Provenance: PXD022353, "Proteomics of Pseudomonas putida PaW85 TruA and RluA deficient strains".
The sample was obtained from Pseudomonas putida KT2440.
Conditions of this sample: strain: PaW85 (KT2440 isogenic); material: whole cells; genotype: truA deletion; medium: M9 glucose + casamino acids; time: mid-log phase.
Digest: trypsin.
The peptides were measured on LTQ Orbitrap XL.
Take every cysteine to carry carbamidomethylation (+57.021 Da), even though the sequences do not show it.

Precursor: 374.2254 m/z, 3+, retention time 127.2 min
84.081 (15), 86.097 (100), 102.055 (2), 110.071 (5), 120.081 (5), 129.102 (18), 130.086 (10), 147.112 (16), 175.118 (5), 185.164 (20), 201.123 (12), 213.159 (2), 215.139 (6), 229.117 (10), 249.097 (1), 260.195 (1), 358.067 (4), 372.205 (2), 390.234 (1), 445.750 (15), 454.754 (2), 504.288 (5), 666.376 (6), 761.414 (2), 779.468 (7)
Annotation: y1 +K 147.112 | y2 +I 260.195 | y5 +DKY 666.376 | y6 +L 779.468 | y6^2+ 390.234 | y7^2+ +E 454.754 | y8^2+ +V 504.288 | b2 +LV 213.159 | y1-H2O 129.102 | y1-NH3 130.086 | y7-H2O^2+ 445.750 | a2 185.164 | internal-VE-CO 201.123 | internal-VE 229.117 | imm K-NH3 84.081 | imm L/I 86.097 | imm E 102.055
Interpretation: LVELDKYIK (99%)
Chemical formula: C53H89N11O15; Calculated monoisotopic mass: 1119.6540 Da; Bonds covered: 6 of 8; Precursor neutral mass: 1119.654 Da; Stretches of unproven order: D5-Y7